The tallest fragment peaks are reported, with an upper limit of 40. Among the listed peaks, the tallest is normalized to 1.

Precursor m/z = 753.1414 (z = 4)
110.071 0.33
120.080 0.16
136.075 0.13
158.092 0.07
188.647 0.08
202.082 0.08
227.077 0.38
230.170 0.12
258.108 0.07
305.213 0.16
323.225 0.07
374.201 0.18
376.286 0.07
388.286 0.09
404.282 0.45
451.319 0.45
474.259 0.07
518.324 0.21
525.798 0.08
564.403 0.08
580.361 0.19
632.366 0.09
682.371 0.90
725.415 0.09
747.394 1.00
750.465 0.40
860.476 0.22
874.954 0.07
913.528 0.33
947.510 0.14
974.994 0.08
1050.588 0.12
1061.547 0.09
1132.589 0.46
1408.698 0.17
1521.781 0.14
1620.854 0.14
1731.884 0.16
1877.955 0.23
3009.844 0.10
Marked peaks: 451.319 [y1 +K[TMTpro]], 580.361 [y2 +E], 750.465 [y4 +GL], 913.528 [y5 +Y], 1050.588 [y6 +H], 525.798 [y6(2+)], 1408.698 [y9 +DQD], 1521.781 [y10 +L], 1620.854 [y11 +V], 874.954 [y12(2+) +Q], 1877.955 [y13 +E], 974.994 [y14(2+) +A], 404.282 [b1 +[TMTpro]-V], 518.324 [b2 +N], 632.366 [b3 +N], 747.394 [b4 +D], 860.476 [b5 +L], 947.510 [b6 +S], 1061.547 [b7 +N], 1132.589 [b8 +A], 1731.884 [y12-17], 376.286 [a1], 202.082 [internal SN], 258.108 [internal EQ], 110.071 [imm. H], 136.075 [imm. Y], 305.213 [cleaved tag]
Peptide call: [TMTpro]-VNNDLSNAEQVLDQDHYGLEK[TMTpro], probability 99%
Molecular formula: C117[13C]14H207N31[15N]4O45
Precursor error: +0.9 ppm
Matched intensity: 72%
Bonds covered: 17 of 20
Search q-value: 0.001
Measured neutral mass: 3008.536 Da

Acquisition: Proteins were cut into peptides with trypsin. Acquisition instrument: Orbitrap Exploris 480. Multiply charged fragments may be listed at their singly charged m/z, since the data were charge-deconvoluted.